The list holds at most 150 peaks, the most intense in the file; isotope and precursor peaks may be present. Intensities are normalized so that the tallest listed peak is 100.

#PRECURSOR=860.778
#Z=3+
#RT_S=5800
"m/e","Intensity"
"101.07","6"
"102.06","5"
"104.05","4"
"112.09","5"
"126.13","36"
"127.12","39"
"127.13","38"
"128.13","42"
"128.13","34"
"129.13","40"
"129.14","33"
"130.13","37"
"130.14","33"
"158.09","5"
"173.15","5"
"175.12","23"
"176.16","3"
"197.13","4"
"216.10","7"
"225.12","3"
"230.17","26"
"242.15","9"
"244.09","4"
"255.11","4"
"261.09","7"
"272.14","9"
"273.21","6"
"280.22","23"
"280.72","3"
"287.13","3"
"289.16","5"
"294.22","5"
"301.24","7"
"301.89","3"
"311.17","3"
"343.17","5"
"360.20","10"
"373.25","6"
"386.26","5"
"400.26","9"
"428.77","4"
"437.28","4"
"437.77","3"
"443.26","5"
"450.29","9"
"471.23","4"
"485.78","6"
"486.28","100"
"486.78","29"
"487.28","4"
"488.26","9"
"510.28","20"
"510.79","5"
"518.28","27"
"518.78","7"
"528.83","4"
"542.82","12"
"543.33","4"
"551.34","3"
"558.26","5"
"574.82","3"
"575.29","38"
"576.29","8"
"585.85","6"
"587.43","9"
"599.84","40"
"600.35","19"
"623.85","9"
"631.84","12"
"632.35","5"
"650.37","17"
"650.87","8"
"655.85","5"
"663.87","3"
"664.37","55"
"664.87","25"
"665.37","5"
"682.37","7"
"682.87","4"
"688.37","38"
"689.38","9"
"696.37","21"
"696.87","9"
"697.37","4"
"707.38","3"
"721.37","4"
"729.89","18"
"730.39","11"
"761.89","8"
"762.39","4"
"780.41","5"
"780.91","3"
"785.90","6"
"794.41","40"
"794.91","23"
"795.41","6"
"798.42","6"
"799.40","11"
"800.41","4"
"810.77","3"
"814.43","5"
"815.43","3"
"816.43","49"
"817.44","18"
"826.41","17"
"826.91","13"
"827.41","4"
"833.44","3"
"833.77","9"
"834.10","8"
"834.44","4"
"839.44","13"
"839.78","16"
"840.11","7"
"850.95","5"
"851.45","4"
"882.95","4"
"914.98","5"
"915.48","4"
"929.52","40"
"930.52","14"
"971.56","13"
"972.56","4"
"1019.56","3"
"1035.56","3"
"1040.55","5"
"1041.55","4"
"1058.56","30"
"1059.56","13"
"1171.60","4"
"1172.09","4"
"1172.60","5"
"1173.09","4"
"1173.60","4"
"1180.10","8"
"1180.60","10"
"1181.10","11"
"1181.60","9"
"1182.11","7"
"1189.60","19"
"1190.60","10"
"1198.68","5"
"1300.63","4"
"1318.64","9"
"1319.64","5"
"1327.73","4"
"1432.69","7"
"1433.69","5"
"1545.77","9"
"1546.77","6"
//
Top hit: [TMT6plex]-K[TMT6plex]M[Oxidation]EGDLNEMEIQLSQANR
Confidence: almost certain
Formula: C101[13C]8H184N28[15N]2O37S2
Calculated monoisotopic mass: 2579.3089 Da
Share of listed intensity explained: 60%
Neutral mass: 2579.312 Da
Residues the ladder does not order: M2-D5
Marked peaks: {"175.12": "y1", "289.16": "y2", "360.20": "y3", "488.26": "y4", "575.29": "y5", "688.37": "y6", "816.43": "y7", "929.52": "y8", "1058.56": "y9", "1189.60": "y10", "1318.64": "y11", "1432.69": "y12", "1545.77": "y13", "587.43": "b1", "294.22": "b1 2+", "1035.56": "b5", "518.28": "b5 2+", "574.82": "b6 2+", "631.84": "b7 2+", "696.37": "b8 2+", "761.89": "b9 2+", "826.41": "b10 2+", "882.95": "b11 2+", "158.09": "y1-NH3", "272.14": "y2-NH3", "343.17": "y3-NH3", "471.23": "y4-NH3", "558.26": "y5-NH3", "798.42": "y7-H2O", "799.40": "y7-NH3", "1040.55": "y9-H2O", "1171.60": "y10-H2O", "1300.63": "y11-H2O", "971.56": "b5-CH4SO", "1198.68": "b7-CH4SO", "1327.73": "b8-CH4SO", "839.44": "precursor-CH4SO 3+", "216.10": "internal-SQ", "242.15": "internal-IQ", "244.09": "internal-NE", "261.09": "internal-EM", "287.13": "internal-SQA", "101.07": "imm Q", "102.06": "imm E", "104.05": "imm M", "112.09": "imm R-NH3", "230.17": "intact tag", "126.13": "reporter ion", "127.12": "reporter ion", "127.13": "reporter ion", "128.13": "reporter ion", "128.13": "reporter ion", "129.13": "reporter ion", "129.14": "reporter ion", "130.13": "reporter ion", "130.14": "reporter ion", "518.78": "b5 2+ iso1", "576.29": "y5 iso1", "632.35": "b7 2+ iso1", "689.38": "y6 iso1", "696.87": "b8 2+ iso1", "697.37": "b8 2+ iso2", "762.39": "b9 2+ iso1", "800.41": "y7-NH3 iso1", "817.44": "y7 iso1", "826.91": "b10 2+ iso1", "827.41": "b10 2+ iso2", "839.78": "precursor-CH4SO 3+ iso1", "840.11": "precursor-CH4SO 3+ iso2", "930.52": "y8 iso1", "972.56": "b5-CH4SO iso1", "1041.55": "y9-H2O iso1", "1059.56": "y9 iso1", "1172.60": "y10-H2O iso1", "1173.60": "y10-H2O iso2", "1190.60": "y10 iso1", "1319.64": "y11 iso1", "1433.69": "y12 iso1", "1546.77": "y13 iso1"}

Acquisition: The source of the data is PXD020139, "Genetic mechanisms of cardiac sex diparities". The sample is from Mus musculus. Recorded for this sample: material: heart; mixed conditions: sexes and strains or genotypes in one TMT set; fraction: 3. Proteolysis was carried out with trypsin. Acquisition: HCD on Q Exactive HF.